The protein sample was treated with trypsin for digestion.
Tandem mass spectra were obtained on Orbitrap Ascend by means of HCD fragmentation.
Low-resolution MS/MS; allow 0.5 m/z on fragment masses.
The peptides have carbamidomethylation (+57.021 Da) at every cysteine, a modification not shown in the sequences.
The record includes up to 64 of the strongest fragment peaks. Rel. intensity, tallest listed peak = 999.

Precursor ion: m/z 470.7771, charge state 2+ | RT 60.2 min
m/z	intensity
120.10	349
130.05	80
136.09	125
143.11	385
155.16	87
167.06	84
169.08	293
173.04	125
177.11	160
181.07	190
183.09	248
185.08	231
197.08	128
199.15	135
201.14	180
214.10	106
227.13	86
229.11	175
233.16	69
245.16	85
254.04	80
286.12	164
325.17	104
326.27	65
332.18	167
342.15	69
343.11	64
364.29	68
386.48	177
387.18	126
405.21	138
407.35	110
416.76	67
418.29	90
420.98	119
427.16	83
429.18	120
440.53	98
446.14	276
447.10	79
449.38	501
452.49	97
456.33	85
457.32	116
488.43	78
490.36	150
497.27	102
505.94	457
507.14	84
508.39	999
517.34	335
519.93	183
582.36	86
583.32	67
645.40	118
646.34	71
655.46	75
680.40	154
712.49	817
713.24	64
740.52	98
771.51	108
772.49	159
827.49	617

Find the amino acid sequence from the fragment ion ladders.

Precursor neutral mass is 939.540 Da (m/z 470.7771, charge state 2+).

y ions, from the C-terminus, starting at water plus a proton (19.018):
y(n) 185.08: +166.06 = a gap, not read here
y(n) 508.39: +323.31 = tentatively C(+57.02) + Y, or H + W, order unknown
y(n) 655.46: +147.07 = F
y(n) 712.49: +57.03 = G
y(n) 827.49: +115.00 = D
Subtracting the last y ion from MH+: 113.06 = L/I

Series: b; read from: N-terminus; start: a proton (1.007):
b2 229.11: +228.10 = tentatively D + L/I, or E + V, or M + P, or N + N, order unknown
b3 286.12: +57.01 = G

Together the steps give LDGF[gap 323.31][gap 166.06], with each open stretch written as its mass. Leu and Ile weigh the same, so both are written L.

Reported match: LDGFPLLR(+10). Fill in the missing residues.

PLL weighs 323.221, for the gap of 323.31.
R(+10) weighs 166.109, for the gap of 166.06.
Its calculated mass is 939.542 Da, and the precursor gives 939.540.

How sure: high
Annotated peaks:
imm F	120.10
y1	185.08
a2	201.14
b2	229.11
b3	286.12
a4 or y7-H2O++	405.21
y4	508.39
y5	655.46
y6	712.49
y7	827.49